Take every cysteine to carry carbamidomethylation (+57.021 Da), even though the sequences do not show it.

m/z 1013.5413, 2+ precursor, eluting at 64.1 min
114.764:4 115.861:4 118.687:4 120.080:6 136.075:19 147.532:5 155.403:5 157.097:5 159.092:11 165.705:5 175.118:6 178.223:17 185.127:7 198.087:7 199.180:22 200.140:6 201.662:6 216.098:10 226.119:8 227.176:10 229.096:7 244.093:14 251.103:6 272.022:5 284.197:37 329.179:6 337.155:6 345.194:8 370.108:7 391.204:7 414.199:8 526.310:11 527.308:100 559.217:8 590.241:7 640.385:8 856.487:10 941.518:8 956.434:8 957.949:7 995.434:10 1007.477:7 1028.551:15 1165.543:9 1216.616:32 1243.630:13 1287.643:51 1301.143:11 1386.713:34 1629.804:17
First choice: IIGLDQVAGMSETALPGAFK(+8.01) (fairly high, 90%)
Modified residues: a heavy SILAC label on K20; Molecular formula: C84[13C]6H148N20[15N]2O28S; Calculated monoisotopic mass: 2025.0696 Da; Precursor mass error: -0.8 ppm; Explained intensity: 55%; Bond coverage: 9 of 19; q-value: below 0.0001; Source protein: Myosin-9 (MYH9, P35579); Order not shown by the fragments: D5-V7, G9-M10, E12-A14, P16-K20
Fragment ions: 527.308 -> y5, 640.385 -> y6, 941.518 -> y9, 1028.551 -> y10, 1216.616 -> y12, 1287.643 -> y13, 1629.804 -> y16, 227.176 -> b2, 284.197 -> b3, 199.180 -> a2, 185.127 -> AL internal, 216.098 -> DQ-CO internal, 226.119 -> PGA internal, 244.093 -> DQ internal, 414.199 -> GLDQ internal, 120.080 -> immonium F

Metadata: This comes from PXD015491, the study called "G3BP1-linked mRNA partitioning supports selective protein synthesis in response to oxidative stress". Sample organism: Homo sapiens. The proteins were cleaved with trypsin. Measured on Orbitrap Fusion Lumos (HCD).